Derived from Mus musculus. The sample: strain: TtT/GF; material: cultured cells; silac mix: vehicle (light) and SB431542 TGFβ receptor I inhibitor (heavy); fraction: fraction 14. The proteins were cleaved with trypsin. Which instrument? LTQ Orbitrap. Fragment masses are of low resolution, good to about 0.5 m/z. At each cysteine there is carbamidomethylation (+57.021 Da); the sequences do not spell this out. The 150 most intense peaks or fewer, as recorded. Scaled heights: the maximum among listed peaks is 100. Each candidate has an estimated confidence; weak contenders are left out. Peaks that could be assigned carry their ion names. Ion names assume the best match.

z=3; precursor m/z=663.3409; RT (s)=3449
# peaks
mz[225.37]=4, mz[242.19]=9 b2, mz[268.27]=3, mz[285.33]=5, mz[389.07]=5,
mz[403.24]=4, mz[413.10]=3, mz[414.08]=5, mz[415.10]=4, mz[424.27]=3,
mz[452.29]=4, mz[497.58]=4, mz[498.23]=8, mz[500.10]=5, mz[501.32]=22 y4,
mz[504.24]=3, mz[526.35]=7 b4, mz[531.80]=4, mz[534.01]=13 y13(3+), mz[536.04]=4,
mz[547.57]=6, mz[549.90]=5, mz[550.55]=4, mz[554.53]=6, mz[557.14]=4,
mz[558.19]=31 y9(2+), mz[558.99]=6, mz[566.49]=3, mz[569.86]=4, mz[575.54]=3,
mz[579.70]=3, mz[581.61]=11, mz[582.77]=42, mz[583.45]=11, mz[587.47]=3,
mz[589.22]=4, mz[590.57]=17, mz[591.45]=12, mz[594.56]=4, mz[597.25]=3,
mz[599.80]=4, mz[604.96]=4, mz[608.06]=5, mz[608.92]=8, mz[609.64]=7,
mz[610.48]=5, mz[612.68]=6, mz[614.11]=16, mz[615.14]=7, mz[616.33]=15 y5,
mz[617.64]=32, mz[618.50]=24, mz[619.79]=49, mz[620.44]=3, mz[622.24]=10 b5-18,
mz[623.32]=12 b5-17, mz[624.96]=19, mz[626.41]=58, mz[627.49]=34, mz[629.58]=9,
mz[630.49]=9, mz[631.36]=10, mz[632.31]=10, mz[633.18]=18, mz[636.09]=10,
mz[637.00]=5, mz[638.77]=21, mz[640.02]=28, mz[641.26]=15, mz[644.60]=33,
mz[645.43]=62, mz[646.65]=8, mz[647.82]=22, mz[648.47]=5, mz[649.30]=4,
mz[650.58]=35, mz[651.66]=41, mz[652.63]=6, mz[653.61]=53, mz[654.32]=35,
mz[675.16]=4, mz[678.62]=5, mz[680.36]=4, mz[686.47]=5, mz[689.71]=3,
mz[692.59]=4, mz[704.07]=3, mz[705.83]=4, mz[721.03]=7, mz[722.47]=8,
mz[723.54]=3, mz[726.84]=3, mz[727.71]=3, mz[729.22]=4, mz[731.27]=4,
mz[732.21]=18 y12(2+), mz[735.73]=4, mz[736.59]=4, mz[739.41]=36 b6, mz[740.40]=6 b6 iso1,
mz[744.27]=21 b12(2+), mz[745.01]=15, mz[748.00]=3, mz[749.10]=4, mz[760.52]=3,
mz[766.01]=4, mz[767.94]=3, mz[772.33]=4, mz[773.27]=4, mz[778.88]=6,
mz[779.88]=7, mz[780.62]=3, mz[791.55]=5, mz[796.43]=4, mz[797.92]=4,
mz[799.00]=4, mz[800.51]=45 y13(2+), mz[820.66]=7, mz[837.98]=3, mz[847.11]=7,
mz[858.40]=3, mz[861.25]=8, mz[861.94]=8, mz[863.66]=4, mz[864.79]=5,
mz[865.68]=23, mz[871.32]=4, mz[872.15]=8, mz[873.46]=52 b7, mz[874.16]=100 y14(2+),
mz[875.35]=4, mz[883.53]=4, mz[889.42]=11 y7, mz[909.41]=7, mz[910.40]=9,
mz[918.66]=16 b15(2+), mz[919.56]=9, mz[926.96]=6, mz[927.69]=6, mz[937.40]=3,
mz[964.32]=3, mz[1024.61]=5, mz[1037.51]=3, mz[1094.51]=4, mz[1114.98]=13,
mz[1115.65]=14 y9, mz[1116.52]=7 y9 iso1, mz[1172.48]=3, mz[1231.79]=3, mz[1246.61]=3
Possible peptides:
* LQFHNVK(+6)PECLDAYNK(+6) [99%]
Calculated monoisotopic mass: 1987.0024 Da
Bonds covered: 9 of 15
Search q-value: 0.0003
Neutral mass: 1987.001 Da
Order taken from the database: L1-Q2, N5-V6, P8-E9, C10-L11, A13-N15